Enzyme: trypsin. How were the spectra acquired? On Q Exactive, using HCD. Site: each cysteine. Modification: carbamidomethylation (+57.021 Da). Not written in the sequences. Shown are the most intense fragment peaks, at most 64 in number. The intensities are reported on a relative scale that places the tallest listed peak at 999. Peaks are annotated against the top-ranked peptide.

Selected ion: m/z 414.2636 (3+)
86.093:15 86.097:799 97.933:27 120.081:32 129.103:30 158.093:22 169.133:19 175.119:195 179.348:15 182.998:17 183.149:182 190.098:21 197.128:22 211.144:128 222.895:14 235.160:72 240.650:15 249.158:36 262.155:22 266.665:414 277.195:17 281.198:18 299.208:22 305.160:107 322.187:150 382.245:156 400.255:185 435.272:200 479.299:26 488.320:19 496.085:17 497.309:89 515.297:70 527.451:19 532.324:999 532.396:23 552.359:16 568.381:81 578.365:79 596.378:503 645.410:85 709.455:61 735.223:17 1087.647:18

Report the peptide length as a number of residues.
Peptide length = 11 residues.

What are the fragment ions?
175.119 = y1 +R | 322.187 = y2 +F | 435.272 = y3 +I | 532.324 = y4 +P | 266.665 = y4^2 | 645.410 = y5 +L | 299.208 = b3 +KGI | 400.255 = b4 +T | 497.309 = b5 +P | 249.158 = b5^2 | 596.378 = b6 +V | 709.455 = b7 +L | 158.093 = y1-17 | 305.160 = y2-17 | 515.297 = y4-17 | 281.198 = b3-18 | 382.245 = b4-18 | 479.299 = b5-18 | 578.365 = b6-18 | 568.381 = a6 | 169.133 = int. PV-28 | 183.149 = int. LP-28 | 197.128 = int. PV | 211.144 = int. LP | 86.097 = immonium L/I | 120.081 = immonium F

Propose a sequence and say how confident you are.
KGITPVLPIFR (0.99)